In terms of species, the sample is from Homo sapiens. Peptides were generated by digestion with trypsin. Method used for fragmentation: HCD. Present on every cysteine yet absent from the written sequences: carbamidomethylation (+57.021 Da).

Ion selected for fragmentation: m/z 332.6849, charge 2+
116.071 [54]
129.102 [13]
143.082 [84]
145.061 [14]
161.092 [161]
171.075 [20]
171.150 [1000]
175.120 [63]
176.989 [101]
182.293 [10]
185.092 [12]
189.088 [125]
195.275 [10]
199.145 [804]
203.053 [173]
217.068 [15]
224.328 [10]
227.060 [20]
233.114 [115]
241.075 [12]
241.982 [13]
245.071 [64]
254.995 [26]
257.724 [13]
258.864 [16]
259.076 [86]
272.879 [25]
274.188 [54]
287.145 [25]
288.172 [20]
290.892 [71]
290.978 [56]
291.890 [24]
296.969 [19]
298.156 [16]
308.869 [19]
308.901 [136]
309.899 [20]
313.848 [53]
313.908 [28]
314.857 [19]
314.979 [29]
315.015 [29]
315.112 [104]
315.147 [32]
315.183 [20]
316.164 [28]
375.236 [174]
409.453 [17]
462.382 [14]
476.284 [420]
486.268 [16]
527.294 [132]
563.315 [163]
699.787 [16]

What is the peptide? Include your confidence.
TSTTVR (confident)

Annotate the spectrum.
ion	m/z
y1	175.120
y2	274.188
y3	375.236
y4	476.284
y5	563.315
b2	189.088
b2-H2O	171.075
a2	161.092

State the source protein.
Cellular retinoic acid-binding protein 2 (CRABP2, P29373), residues 55 to 60; it is shared, with other genes numbering 1.